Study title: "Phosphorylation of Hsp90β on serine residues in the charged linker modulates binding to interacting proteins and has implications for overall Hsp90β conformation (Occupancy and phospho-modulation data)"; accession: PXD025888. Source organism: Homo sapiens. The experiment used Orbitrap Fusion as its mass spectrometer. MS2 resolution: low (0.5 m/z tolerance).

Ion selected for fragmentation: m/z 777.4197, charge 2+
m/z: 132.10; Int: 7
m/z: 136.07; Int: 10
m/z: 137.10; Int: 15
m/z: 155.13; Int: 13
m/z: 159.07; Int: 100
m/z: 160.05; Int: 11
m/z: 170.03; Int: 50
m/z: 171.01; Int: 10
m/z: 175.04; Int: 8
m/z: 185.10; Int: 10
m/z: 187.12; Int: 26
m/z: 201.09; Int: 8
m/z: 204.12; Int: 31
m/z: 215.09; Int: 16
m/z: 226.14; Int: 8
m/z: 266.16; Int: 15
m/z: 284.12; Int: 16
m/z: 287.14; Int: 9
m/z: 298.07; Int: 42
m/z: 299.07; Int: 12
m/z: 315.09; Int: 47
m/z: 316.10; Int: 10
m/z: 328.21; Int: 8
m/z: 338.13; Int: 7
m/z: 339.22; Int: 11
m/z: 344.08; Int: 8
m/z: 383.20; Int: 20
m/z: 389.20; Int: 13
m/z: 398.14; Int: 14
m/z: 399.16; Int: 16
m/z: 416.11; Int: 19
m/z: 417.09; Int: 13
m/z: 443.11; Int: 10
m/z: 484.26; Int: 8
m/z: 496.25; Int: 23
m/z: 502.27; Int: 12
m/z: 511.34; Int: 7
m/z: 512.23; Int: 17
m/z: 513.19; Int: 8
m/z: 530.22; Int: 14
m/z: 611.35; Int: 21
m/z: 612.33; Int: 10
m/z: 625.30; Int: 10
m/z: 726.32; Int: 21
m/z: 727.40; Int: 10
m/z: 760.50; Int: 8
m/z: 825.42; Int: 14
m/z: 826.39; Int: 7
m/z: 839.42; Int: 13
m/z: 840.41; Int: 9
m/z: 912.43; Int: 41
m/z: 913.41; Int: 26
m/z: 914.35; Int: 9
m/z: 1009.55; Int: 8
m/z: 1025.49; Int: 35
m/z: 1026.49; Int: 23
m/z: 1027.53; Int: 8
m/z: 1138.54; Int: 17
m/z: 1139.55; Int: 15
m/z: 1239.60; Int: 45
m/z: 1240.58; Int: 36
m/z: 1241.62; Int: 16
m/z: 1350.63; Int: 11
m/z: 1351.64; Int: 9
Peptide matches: {"WQTLLSVDDLVEK[Label:13C(6)15N(2)]": "high"}
Elemental formula: C64[13C]6H112N14[15N]2O23
Calculated mass: 1552.8228 Da
Precursor mass error: +1.3 ppm
Share of listed intensity explained: 56%
Organism: Homo sapiens
Measured neutral mass: 1552.825 Da
Ions assigned: {"y1 +K[Label:13C(6)15N(2)]": 155.13, "y2 +E": 284.12, "y3 +V": 383.20, "y4 +L": 496.25, "y5 +D": 611.35, "y6 +D": 726.32, "y7 +V": 825.42, "y8 +S": 912.43, "y9 +L": 1025.49, "y10 +L": 1138.54, "y11 +T": 1239.60, "b2 +WQ": 315.09, "b3 +T": 416.11, "y1-H2O": 137.10, "y2-H2O": 266.16, "y12-NH3": 1350.63, "b2-NH3": 298.07, "b3-H2O": 398.14, "b3-NH3": 399.16, "b4-H2O": 511.34, "b4-NH3": 512.23, "b5-NH3": 625.30, "a2": 287.14, "y5 M+1": 612.33, "y6 M+1": 727.40, "y7 M+1": 826.39, "y8 M+1": 913.41, "y9 M+1": 1026.49, "y10 M+1": 1139.55, "y11 M+1": 1240.58, "y12-NH3 M+1": 1351.64}